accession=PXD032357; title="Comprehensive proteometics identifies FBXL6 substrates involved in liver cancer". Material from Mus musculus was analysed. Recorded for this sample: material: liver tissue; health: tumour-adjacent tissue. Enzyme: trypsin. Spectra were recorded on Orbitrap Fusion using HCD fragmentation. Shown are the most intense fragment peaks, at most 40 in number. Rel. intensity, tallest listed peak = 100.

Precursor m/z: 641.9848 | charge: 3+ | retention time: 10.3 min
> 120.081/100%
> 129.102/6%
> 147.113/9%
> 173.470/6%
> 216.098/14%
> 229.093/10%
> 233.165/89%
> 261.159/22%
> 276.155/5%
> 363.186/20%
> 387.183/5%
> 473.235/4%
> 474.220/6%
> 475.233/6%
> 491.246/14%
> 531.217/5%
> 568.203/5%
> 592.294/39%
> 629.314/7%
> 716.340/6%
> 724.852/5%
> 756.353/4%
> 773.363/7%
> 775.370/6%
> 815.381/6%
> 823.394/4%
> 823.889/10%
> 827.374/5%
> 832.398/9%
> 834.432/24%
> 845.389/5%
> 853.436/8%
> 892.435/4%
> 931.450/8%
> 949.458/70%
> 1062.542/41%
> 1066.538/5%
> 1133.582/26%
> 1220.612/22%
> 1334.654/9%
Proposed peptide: FLTNNNSAIDK(gg)TQSEK
Confidence: 0.99
Modifications: a diglycine remnant of ubiquitin on K11; Error: -0.4 ppm; Cleavages seen: 13 of 15; Residues whose order the peaks leave open: F1-L2, T3-N4
Explained peaks: 120.081 = F immonium, 129.102 = y1-H2O, 147.113 = y1, 216.098 = internal TN, 229.093 = internal NN, 233.165 = a2, 261.159 = b2, 276.155 = y2, 363.186 = y3, 473.235 = y4-H2O, 474.220 = y4-NH3, 475.233 = y7²⁺, 491.246 = y4, 592.294 = y5, 716.340 = y12-NH3²⁺, 724.852 = y12²⁺, 773.363 = b7-H2O, 823.394 = y14-H2O²⁺, 823.889 = y14-NH3²⁺, 832.398 = y14²⁺, 834.432 = y6, 931.450 = y7-H2O, 949.458 = y7, 1062.542 = y8, 1133.582 = y9, 1220.612 = y10, 1334.654 = y11